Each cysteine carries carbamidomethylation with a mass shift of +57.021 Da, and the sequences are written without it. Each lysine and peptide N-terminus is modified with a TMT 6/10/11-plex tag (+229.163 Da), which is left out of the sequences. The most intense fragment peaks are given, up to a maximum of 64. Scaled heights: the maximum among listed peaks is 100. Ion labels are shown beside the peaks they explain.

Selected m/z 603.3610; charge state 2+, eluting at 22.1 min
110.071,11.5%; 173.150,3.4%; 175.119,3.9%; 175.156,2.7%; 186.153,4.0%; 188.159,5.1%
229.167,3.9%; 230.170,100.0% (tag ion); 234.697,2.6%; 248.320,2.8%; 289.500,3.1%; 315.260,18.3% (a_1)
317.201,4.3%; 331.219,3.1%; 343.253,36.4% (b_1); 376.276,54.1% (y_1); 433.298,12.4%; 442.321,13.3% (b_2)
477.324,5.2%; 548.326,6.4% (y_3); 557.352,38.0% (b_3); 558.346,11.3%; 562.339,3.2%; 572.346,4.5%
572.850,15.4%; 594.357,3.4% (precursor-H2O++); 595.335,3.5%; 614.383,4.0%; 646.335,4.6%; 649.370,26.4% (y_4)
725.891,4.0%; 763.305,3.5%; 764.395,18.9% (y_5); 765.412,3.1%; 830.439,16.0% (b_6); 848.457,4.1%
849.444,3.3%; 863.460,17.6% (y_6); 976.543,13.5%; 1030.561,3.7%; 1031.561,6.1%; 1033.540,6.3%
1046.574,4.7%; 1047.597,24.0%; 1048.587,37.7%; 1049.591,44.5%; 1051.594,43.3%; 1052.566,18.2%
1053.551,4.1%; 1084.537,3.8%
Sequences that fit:
1) LVDTGDK (prob. 0.98)
Modifications: only the fixed ones
Calculated mass: 1204.7069 Da
Precursor error: +0.5 ppm
Share of listed intensity explained: 50%
Bond coverage: 5 of 6
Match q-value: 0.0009
Protein: Spectrin beta chain, non-erythrocytic 1 (SPTBN1, Q01082)
Residues: 1907-1913
Protein's organism: Homo sapiens
Neutral mass: 1204.707 Da
Stretches of unproven order: G5-D6

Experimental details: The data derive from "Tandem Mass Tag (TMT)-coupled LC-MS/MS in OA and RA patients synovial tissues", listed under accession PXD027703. The material is from Homo sapiens. Experimental condition: run type: fraction series; material: synovial tissue; mixed groups: rheumatoid arthritis pools and osteoarthritis pools; extract: high pH reversed-phase peptide fraction. Protein digestion was performed with trypsin. Instrument: Q Exactive; fragmentation: HCD.